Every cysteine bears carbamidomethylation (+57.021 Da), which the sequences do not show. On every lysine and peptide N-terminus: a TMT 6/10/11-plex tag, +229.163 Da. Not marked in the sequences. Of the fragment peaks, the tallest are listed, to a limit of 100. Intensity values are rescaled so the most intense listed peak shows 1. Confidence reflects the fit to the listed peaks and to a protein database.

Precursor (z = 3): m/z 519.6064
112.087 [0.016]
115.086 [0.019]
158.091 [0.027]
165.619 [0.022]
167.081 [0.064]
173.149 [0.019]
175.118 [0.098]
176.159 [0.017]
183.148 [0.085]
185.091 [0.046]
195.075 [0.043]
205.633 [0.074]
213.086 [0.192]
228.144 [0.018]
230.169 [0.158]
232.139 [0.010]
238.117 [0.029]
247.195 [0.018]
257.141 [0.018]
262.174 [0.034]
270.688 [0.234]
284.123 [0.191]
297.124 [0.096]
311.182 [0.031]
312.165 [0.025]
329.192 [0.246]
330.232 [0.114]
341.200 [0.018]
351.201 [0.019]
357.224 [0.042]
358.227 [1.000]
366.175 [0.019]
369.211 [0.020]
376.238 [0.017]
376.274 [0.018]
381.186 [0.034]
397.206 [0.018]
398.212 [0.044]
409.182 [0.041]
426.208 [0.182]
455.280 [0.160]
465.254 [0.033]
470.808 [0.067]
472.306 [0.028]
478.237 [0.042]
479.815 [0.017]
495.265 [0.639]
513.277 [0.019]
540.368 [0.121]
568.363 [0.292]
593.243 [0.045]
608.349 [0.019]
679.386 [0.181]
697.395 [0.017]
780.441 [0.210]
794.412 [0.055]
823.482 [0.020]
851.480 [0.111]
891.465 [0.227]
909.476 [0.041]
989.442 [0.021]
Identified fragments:
175.12 y1
232.14 y2
329.19 y3
593.24 y5
297.12 y5^2+
989.44 y9
358.23 b1
455.28 b2
568.36 b3
780.44 b5
851.48 b6
158.09 y1-NH3
311.18 y3-H2O
312.17 y3-NH3
398.21 y4-H3PO4
495.27 y5-H3PO4
608.35 y6-H3PO4
679.39 y7-H3PO4
794.41 y8-H3PO4
891.47 y9-H3PO4
330.23 a1
540.37 a3
823.48 a6
185.09 int PD-CO
213.09 int PD
284.12 int PDA
397.21 int IPDA
112.09 imm R-NH3
230.17 intact tag
Top hit: QPIPDALPS(+79.97)PGR (confidence 99%)
Modified residues: phosphorylation on S9; Elemental formula: C63[13C]4H111N17[15N]O22P; Theoretical neutral mass: 1555.7962 Da; Organism: Chlamydomonas reinhardtii; Neutral mass: 1555.797 Da; Residues whose order the peaks leave open: P4-D5, P8-S9

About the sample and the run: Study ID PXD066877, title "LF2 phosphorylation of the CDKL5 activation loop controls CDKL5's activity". The sample originates from Chlamydomonas reinhardtii. Recorded for this sample: method: TMT 6-plex, Q Exactive Plus. Digestion of the proteins employed trypsin. Spectra were acquired by HCD fragmentation.